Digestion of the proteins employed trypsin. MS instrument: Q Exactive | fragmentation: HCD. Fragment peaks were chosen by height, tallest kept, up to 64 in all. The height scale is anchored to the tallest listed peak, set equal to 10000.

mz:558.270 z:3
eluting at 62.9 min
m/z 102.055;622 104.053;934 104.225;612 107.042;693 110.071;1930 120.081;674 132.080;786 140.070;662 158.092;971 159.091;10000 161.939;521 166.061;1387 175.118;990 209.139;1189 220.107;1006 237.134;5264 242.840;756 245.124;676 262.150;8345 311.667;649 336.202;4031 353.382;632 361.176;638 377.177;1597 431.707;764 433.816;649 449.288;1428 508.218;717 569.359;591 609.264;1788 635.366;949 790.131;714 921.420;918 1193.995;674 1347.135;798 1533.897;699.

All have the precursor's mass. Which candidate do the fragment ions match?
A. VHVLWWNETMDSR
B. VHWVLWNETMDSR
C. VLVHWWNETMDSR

Candidate A, VHVLWWNETMDSR.

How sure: secure, 99%
Fragment assignments: y1 175.118, y2 262.150, y3 377.177, y4 508.218, y5 609.264, b2 237.134, b3 336.202, b4 449.288, b5 635.366, y1-NH3 158.092, y2-NH3 245.124, a2 209.139, Imm-E 102.055, Imm-M 104.053, Imm-H 110.071, Imm-W 159.091